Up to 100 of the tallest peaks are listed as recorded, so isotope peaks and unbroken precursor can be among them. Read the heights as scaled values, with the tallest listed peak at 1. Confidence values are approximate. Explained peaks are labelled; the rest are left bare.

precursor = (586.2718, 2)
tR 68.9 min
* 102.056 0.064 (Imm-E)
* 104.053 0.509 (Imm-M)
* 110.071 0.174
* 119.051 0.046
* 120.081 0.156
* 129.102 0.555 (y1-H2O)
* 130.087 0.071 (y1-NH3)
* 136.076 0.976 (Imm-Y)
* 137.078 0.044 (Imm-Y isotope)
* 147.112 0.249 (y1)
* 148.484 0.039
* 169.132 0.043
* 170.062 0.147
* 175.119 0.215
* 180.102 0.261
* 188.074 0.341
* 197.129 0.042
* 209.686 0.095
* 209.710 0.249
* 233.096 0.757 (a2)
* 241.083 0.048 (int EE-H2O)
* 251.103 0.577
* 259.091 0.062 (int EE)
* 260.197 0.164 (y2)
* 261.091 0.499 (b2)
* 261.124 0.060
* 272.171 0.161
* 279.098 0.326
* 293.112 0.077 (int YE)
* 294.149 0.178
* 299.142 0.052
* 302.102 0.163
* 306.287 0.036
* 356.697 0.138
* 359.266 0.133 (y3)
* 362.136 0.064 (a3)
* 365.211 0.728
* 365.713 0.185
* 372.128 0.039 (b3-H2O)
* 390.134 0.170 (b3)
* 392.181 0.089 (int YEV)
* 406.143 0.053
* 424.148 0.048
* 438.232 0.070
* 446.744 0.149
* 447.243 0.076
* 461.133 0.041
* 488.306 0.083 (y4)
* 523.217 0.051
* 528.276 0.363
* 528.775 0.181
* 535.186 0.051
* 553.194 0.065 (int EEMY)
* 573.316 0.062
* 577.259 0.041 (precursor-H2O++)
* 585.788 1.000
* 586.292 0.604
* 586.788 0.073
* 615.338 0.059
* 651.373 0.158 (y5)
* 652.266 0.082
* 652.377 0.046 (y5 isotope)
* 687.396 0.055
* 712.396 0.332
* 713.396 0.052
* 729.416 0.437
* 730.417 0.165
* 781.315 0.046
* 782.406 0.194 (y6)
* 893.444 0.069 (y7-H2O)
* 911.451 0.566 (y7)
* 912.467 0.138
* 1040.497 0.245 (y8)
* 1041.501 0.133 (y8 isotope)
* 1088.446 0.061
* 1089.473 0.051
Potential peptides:
* MEEMYEVIK (confidence 99%)
Mods: none; Elemental formula: C51H82N10O17S2; Monoisotopic mass: 1170.5301 Da; Precursor error: -0.9 ppm; Intensity explained: 41%; Order not shown by the fragments: none

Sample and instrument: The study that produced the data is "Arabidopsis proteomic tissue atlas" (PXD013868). The sample was obtained from Arabidopsis thaliana. Sample conditions: strain: Columbia-0; genotype: wild type. Enzyme used for proteolysis: trypsin. The spectra come from Q Exactive HF, and fragmentation was by HCD.